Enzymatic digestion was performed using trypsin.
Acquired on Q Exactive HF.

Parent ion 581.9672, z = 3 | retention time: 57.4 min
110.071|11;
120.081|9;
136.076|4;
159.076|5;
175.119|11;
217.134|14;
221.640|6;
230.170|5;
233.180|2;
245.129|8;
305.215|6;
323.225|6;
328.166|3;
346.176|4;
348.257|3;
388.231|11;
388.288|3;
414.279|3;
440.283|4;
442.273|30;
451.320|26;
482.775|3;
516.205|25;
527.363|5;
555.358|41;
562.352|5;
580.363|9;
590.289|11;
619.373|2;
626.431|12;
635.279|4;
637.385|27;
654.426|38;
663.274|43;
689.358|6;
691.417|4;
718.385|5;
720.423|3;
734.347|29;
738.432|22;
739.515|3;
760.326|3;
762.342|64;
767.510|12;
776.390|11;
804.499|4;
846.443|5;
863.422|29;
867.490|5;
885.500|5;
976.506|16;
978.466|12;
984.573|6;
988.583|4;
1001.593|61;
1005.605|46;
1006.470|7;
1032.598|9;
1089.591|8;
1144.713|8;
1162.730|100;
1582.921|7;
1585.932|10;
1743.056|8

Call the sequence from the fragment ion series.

Since the precursor at m/z 581.9672 has charge 3+, its neutral mass is 1742.880 Da.

The y ladder begins at 19.018 (water plus a proton) and is read from the C-terminus:
y1 451.320: +432.302 = K(+304.21)
y2 580.363: +129.043 = E
y3 637.385: +57.022 = G
y4 738.432: +101.047 = T
y5 885.500: +147.068 = F
Final y -> MH+: 858.39 = a gap (residues unknown)

b series from the N-terminal end, starting value H+ (1.007):
b? 516.205: +515.198 = a gap (residues unknown)
b? 663.274: +147.069 = F
b? 762.342: +99.068 = V
b? 1006.470: +244.128 = a gap consistent with F + P, or L/I + M

The complement of y 885.500 lies 97.05 from b 762.342: P

From these steps alone: [gap 515.198]FVPFTGEK(+304.21).

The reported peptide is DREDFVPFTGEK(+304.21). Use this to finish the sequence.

515.198 Da is DRED, whose residues add up to 515.198.
Whole peptide: calculated 1742.880 Da, measured 1742.880.

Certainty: 99%
Peak identities: 120.081 imm. F | 305.215 tag ion | 328.166 int(PFT-H2O) | 346.176 int(PFT) | 451.320 y1+ | 482.775 y6-H2O++ | 516.205 b4+ | 562.352 y2-H2O+ | 580.363 y2+ | 619.373 y3-H2O+ | 635.279 a5+ | 637.385 y3+ | 663.274 b5+ | 720.423 y4-H2O+ | 734.347 a6+ | 738.432 y4+ | 762.342 b6+ | 867.490 y5-H2O+ | 885.500 y5+ | 978.466 a8+ | 1006.470 b8+